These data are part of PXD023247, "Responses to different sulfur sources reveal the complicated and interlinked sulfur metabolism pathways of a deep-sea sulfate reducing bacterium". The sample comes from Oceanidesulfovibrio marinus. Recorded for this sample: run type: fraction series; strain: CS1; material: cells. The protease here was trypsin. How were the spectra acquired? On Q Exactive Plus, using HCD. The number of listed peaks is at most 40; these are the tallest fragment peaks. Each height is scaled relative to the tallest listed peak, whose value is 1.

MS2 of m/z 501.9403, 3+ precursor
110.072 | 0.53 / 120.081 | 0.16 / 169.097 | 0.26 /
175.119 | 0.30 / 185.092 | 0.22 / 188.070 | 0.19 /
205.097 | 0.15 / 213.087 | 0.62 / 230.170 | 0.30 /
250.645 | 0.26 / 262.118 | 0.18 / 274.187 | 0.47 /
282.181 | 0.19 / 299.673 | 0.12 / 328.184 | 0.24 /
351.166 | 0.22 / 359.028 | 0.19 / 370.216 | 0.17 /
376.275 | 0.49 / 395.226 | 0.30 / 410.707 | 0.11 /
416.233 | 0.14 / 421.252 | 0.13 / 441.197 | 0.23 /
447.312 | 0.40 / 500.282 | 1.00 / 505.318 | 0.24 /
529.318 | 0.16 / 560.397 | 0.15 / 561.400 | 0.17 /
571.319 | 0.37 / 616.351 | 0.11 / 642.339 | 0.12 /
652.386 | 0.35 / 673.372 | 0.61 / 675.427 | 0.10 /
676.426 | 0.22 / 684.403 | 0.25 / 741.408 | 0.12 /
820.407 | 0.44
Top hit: (+229.16)-DALSGM(+15.99)LAPEVR (0.99)
Modifications: a TMT 6/10/11-plex tag on the N-terminus and oxidation on M6 | Formula: C61[13C]4H111N16[15N]O21S | Calculated monoisotopic mass: 1502.7966 Da | Error: +1.7 ppm | Backbone bonds with an ion: 9 of 11 | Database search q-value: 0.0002 | Measured neutral mass: 1502.799 Da | Order taken from the database: D1-A2, P9-E10
Fragment assignments:
175.119: y1
230.170: tag ion
250.645: y4(2+)
274.187: y2
282.181: internal LAP
416.233: b2
500.282: y4
529.318: b3
571.319: y5
616.351: b4
673.372: b5
684.403: y6
820.407: b6